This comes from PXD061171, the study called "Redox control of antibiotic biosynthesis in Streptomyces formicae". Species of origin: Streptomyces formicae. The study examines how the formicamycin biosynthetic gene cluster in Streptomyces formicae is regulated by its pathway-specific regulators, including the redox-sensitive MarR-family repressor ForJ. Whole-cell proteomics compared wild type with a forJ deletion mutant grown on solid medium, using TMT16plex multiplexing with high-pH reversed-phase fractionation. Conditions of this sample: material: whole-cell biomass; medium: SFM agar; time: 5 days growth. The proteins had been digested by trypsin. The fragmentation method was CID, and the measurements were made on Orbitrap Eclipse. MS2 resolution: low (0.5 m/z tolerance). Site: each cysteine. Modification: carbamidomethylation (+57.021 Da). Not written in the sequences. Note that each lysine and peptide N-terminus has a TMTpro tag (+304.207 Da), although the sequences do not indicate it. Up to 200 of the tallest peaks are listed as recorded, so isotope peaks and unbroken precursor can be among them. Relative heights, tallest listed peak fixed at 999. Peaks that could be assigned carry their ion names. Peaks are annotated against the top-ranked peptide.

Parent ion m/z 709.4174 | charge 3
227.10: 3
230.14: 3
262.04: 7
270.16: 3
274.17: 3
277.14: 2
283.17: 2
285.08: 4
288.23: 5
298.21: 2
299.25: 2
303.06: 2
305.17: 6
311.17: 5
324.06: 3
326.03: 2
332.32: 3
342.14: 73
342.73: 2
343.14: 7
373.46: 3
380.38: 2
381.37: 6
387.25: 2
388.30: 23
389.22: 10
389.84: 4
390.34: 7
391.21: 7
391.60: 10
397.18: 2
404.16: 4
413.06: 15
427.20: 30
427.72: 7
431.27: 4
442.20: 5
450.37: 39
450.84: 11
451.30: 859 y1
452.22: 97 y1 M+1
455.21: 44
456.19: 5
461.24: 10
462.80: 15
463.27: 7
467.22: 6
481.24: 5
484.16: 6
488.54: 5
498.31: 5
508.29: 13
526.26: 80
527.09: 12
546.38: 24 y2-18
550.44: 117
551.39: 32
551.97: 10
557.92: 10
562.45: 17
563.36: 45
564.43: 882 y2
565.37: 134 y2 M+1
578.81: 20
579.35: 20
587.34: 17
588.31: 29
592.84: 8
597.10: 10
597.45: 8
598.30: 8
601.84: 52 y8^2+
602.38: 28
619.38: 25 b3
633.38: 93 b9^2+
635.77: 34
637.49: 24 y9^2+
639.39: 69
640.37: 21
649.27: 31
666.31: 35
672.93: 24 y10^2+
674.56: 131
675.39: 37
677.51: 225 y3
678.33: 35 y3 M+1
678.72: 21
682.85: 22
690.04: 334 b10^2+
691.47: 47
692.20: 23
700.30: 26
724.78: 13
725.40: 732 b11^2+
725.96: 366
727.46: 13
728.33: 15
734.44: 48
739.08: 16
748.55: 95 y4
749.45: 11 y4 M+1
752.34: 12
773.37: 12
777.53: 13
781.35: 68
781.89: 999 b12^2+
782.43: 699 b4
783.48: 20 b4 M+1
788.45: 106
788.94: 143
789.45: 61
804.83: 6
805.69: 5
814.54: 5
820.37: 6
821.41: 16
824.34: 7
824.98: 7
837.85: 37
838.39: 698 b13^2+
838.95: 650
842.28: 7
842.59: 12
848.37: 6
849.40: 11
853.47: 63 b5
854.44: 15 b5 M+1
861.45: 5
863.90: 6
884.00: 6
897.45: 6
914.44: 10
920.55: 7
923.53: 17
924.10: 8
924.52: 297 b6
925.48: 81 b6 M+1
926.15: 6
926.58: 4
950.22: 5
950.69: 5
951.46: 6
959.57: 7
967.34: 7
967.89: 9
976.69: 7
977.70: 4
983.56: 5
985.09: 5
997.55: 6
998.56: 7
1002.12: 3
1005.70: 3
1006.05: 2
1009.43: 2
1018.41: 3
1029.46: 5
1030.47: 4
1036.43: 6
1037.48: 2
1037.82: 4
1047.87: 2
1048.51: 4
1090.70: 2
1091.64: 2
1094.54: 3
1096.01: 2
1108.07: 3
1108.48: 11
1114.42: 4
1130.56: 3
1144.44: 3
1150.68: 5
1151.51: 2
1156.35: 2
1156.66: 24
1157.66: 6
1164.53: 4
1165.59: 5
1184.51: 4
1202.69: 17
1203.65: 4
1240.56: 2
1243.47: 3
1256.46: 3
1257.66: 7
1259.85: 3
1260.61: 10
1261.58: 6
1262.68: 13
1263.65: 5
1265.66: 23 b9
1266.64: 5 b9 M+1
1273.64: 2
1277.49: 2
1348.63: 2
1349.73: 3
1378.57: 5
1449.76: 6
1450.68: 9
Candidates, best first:
1. TNVYAAPEDLAIIK (0.99)
Theoretical neutral mass: 2125.2280 Da | Error: +1.1 ppm | Intensity explained: 65% | Bonds covered: 9 of 13 | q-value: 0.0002 | Protein: Ribbon-helix-helix protein CopG domain-containing protein (KY5_4210, A0A291QCC7) | Location: 12-25 | Precursor neutral mass: 2125.230 Da | Order taken from the database: T1-V3, P7-D9